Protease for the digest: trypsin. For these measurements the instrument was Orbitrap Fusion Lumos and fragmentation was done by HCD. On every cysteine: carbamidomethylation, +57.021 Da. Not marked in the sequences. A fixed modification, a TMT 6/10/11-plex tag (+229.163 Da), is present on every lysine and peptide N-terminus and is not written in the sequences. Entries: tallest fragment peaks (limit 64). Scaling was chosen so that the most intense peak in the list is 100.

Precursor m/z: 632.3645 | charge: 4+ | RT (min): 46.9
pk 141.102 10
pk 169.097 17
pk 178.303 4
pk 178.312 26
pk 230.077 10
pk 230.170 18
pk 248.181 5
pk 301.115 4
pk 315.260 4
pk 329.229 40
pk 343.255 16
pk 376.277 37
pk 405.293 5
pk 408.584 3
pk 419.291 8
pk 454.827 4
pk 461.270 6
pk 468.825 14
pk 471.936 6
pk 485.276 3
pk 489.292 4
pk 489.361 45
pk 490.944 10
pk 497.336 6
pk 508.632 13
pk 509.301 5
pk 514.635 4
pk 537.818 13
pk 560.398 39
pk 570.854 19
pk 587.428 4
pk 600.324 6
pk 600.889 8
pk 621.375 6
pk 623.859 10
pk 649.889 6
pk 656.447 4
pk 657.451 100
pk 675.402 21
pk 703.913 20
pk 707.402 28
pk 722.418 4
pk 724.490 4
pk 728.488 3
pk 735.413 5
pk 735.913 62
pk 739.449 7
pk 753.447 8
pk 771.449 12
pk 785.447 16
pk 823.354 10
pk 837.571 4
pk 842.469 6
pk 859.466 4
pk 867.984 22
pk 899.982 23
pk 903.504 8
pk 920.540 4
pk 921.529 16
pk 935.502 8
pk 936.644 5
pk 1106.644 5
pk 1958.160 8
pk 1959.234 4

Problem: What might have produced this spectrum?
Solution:
1. KHIVGM[Oxidation]TGDGVNDAPALK (confident)

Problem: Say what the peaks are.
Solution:
- internal-AP-CO, 141.102
- internal-AP, 169.097
- internal-ND, 230.077
- cleaved tag, 230.170
- internal-NDA, 301.115
- y(4) 2+, 329.229
- y(1), 376.277
- b(3) 2+, 419.291
- b(4) 2+, 468.825
- b(9) 3+, 471.936
- y(2), 489.361
- b(10) 3+, 490.944
- b(5) 2+, 497.336
- y(3), 560.398
- b(6) 2+, 570.854
- b(1), 587.428
- b(13) 3+, 600.324
- b(7) 2+, 621.375
- b(8) 2+, 649.889
- y(4), 657.451
- b(9) 2+, 707.402
- b(2), 724.490
- y(5), 728.488
- b(10) 2+, 735.913
- b(11) 2+, 785.447
- b(3), 837.571
- b(12) 2+, 842.469
- b(13) 2+, 899.982
- b(14) 2+, 935.502
- b(4), 936.644

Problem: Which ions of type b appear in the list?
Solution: b1, b2, b3, b4, b5, b6, b7, b8, b9, b10, b11, b12, b13 and b14.

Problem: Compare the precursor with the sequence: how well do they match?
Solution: By calculation the m/z is 632.3634, which means an error of +1.8 ppm.

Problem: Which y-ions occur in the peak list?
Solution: y1, y2, y3, y4 and y5.